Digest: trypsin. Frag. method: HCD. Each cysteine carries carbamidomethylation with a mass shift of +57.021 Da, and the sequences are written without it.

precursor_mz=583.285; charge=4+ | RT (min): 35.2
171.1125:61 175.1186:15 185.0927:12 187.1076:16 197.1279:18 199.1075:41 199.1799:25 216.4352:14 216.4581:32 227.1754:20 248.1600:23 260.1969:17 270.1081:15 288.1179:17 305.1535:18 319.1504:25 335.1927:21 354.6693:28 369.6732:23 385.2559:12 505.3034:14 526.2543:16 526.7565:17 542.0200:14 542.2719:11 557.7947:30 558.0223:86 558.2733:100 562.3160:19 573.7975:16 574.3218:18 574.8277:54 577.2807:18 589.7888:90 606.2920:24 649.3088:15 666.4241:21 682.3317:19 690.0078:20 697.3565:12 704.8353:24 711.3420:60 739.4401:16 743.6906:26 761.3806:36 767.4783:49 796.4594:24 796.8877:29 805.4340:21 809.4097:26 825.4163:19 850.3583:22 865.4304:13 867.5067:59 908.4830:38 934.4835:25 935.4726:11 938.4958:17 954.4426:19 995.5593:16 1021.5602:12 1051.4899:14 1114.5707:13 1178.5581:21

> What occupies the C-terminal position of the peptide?
Lysine (K)

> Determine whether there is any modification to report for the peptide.
Yes. What should be reported: oxidation on M13.

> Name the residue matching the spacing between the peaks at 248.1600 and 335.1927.
Here the gap is 87.0327, a match for serine (S) with its residue mass of 87.0320.

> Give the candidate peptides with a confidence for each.
1. TPSVESHALTEPM[Oxidation]EDKNISTK (confidence 0.99)

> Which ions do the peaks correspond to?
171.1125 (a2) | 199.1075 (b2) | 248.1600 (y2) | 335.1927 (y3) | 369.6732 (b7++) | 558.0223 (y20++++) | 558.2733 (y20++++ M+1) | 562.3160 (y5) | 577.2807 (y15+++) | 589.7888 (y10++) | 606.2920 (y16+++) | 649.3088 (y17+++) | 682.3317 (y18+++) | 704.8353 (y12++) | 711.3420 (y19+++) | 743.6906 (y20+++) | 761.3806 (y13++) | 796.8877 (y14++) | 805.4340 (y7) | 865.4304 (y15++) | 934.4835 (y8) | 1114.5707 (y10-CH4SO) | 1178.5581 (y10)